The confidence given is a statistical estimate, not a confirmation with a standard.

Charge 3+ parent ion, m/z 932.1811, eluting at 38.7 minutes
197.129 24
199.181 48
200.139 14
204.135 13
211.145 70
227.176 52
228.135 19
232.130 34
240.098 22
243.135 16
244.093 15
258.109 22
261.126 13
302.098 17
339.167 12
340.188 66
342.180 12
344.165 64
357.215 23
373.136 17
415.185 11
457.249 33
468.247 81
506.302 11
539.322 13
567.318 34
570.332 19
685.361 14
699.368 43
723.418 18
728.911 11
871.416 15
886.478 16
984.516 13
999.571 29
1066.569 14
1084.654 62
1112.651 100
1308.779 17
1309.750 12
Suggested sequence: ILYPIRENIPVM[Oxidation]LIDEGIPLEQVN
Confidence: 0.90
Modifications: oxidation on M12 | Formula: C127H208N30O38S | Calculated mass: 2793.4987 Da | Mass error: +8.2 ppm | Backbone bonds with an ion: 6 of 23 | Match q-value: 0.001 | Protein: Uncharacterized protein (NITMOv2_0249, A0A0K2G6W1) | Organism: Nitrospira moscoviensis | Residues whose order the peaks leave open: Y3-N8, P10-V11, M12-I18, P19-Q22, V23-N24
Assignments:
199.181: a2
227.176: b2
232.130: y2
302.098: DEG internal
340.188: PLE internal
342.180: y3-H2O
344.165: PVM[Oxidation] internal
415.185: IDEG internal
457.249: IPVM[Oxidation] internal
468.247: PLEQ internal
567.318: PLEQV internal
570.332: PVM[Oxidation]LI internal
685.361: PVM[Oxidation]LID internal
699.368: y6
723.418: PIRENI internal
999.571: b8
1084.654: a9
1112.651: b9
1308.779: b11

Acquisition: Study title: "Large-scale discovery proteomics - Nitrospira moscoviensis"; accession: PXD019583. Sample: Nitrospira moscoviensis. Sample details: strain: M-1; genome: NZ_CP011801.1; material: cells; medium: NOB mineral salts medium with nitrite; setting: membrane bioreactor, steady state; extract: membrane protein fraction (DDM solubilised). Protease used: trypsin. Mass spectrometer: Q Exactive.